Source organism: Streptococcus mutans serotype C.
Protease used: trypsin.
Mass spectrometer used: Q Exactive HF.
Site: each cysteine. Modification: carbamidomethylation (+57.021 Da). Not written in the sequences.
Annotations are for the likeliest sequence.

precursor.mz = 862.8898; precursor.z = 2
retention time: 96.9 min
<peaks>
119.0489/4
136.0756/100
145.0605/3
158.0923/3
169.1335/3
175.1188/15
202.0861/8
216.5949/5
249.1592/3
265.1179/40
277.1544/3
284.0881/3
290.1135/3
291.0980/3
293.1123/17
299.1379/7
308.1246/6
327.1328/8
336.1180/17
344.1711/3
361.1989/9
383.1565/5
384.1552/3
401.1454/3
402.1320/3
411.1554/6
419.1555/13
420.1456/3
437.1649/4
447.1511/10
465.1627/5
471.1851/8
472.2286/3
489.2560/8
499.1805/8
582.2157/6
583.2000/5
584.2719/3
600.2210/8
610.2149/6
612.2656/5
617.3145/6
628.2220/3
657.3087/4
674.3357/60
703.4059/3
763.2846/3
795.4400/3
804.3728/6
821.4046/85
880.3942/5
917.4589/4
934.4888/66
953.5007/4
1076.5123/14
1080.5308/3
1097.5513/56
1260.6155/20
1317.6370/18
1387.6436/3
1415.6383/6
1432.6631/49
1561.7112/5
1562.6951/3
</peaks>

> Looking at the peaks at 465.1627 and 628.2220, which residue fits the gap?
Peak-to-peak difference 163.0593; matches tyrosine (Y), residue mass 163.0633.

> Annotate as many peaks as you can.
y1 (175.1188); y2 (361.1989); y3 (489.2560); y4 (617.3145); y5 (674.3357); y6 (821.4046); y7 (934.4888); y8 (1097.5513); y9 (1260.6155); y10 (1317.6370); y11 (1432.6631); y12 (1561.7112); b2 (293.1123); b4 (465.1627); b5 (628.2220); y1-NH3 (158.0923); y2-NH3 (344.1711); y3-NH3 (472.2286); y5-NH3 (657.3087); y6-NH3 (804.3728); y7-NH3 (917.4589); y8-NH3 (1080.5308); y11-NH3 (1415.6383); b4-H2O (447.1511); b5-H2O (610.2149); a2 (265.1179); a4 (437.1649); int YL-CO (249.1592); int YL (277.1544); int YY-CO (299.1379); int YY (327.1328); int N(deam)GY (336.1180); int GYY (384.1552); int N(deam)GYY (499.1805); imm Y (136.0756)

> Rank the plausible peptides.
YEN(deam)GYYLFGQQWR, very high, 99%

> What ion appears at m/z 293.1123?
At m/z 293.1123 the ion is b2, which denotes the first 2 residues (YE), charge 1+.